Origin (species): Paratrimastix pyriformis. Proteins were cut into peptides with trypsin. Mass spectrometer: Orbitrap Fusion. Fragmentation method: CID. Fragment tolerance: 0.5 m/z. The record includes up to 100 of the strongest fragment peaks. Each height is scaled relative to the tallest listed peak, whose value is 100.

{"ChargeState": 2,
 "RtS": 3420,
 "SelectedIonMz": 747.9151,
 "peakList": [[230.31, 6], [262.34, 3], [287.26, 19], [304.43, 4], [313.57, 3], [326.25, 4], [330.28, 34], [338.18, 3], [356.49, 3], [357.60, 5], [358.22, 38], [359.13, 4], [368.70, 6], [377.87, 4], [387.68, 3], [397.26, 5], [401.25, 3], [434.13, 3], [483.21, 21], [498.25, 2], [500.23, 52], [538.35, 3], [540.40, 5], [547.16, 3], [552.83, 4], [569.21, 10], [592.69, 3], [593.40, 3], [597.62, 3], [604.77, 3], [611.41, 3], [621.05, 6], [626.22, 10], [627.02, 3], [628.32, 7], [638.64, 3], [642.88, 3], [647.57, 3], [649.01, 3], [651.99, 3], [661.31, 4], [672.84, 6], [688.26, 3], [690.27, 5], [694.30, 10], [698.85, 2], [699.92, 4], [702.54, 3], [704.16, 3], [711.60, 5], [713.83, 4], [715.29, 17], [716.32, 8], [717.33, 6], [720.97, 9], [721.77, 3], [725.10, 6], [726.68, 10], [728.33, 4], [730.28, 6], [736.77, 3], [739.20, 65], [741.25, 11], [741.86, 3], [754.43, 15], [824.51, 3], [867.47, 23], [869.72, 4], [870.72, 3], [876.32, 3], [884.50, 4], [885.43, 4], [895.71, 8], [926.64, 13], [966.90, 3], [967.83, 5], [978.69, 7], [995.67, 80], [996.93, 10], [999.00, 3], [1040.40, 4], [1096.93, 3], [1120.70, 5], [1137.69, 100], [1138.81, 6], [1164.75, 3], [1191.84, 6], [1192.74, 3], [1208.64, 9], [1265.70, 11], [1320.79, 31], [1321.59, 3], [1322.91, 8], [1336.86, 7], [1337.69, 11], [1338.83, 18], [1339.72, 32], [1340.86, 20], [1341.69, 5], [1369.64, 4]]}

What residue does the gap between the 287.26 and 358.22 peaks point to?
The residue matching the gap of 70.96 is alanine (A), residue mass 71.04.

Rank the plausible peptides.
{"[TMT6plex]-GAPNGQLQPVER": 0.99}

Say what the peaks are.
- b1, 287.26
- a2, 330.28
- b2, 358.22
- b2 isotope, 359.13
- y4-17, 483.21
- y4, 500.23
- b4, 569.21
- y5-17, 611.41
- b5, 626.22
- y5, 628.32
- p-18^2, 739.20
- y6, 741.25
- b6, 754.43
- b7, 867.47
- y8, 926.64
- b8, 995.67
- y10, 1137.69
- y10 isotope, 1138.81
- y11, 1208.64
- b11, 1320.79
- b11 isotope, 1321.59

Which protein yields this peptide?
AAA ATPase midasin (PAPYR_4090, A0ABQ8UKG5), residues 5637 to 5648.